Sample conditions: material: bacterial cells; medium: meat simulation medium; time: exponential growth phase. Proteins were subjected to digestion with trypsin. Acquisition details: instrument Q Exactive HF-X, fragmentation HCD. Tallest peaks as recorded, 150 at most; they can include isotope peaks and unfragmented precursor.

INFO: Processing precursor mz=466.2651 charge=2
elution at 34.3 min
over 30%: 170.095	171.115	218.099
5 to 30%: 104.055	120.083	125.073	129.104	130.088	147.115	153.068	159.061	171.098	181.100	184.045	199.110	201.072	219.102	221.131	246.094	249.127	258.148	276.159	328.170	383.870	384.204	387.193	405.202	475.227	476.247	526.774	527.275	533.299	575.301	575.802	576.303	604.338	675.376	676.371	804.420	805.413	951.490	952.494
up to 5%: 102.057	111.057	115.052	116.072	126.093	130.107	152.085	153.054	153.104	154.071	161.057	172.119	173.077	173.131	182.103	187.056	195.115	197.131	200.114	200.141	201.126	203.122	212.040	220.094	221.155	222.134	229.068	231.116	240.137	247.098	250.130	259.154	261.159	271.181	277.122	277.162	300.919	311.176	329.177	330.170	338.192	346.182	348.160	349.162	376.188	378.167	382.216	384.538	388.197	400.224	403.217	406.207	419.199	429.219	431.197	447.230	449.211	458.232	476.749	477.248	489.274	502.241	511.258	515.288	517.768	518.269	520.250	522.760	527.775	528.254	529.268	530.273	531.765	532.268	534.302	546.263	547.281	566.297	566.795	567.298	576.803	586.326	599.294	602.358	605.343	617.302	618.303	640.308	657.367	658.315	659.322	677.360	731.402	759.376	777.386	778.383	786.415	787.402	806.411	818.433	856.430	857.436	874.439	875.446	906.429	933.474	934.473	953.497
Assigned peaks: immonium E (102.057), y1-H2O (129.104), y1-NH3 (130.088), y1-H2O+i (130.107), y1 (147.115), a2 (173.131), b2 (201.126), y2 (261.159), b3 (330.170), y3 (376.188), y4 (489.274), y5 (602.358), y6 (731.402), y7 (818.433)
Call: LSEIIDNK [probable]
Modified residues: none; Chemical formula: C40H70N10O15; Calculated monoisotopic mass: 930.5022 Da; Mass error: +14.4 ppm; Backbone bonds with an ion: 7 of 7; Protein: Transcription elongation factor GreA (greA, A0A2R8A0Z4); Location: 73-80; Taxon: Carnobacterium divergens; Measured neutral mass: 930.516 Da
Probable co-eluting peptide: NMPTFEAAKEEK, charge 3, m/z 465.57; its peaks: b2 (246.094), y2 (276.159), y3 (405.202), y4 (533.299), y5 (604.338), y6 (675.376), y7 (804.420), y8 (951.490)